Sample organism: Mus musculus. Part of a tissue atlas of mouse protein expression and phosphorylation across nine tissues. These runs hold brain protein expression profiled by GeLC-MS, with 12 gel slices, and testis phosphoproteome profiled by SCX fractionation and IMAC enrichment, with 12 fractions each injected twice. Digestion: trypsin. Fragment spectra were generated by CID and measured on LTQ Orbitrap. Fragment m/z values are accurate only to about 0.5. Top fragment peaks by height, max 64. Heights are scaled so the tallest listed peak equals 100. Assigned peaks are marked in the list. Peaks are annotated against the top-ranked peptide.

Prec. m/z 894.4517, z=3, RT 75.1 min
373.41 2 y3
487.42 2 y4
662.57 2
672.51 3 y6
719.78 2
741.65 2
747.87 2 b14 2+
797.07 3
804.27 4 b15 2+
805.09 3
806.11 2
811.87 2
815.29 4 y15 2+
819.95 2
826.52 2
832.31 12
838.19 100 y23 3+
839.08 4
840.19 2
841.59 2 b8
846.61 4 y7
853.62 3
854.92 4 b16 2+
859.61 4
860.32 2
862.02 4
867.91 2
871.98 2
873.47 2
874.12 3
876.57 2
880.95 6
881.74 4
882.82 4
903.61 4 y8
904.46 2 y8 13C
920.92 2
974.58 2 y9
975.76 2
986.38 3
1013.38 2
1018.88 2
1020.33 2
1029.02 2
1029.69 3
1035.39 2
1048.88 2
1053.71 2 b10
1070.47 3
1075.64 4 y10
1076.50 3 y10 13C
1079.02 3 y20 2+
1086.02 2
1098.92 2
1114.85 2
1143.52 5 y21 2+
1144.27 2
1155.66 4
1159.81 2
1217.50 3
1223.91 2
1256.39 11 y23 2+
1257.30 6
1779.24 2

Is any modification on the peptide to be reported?
Yes. Present: propionamide on C19.

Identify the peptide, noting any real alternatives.
VAPEEVSEVIFGHVLTAGC[Propionamide]GQNPTR (85%)

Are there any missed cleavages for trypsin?
No missed cleavages.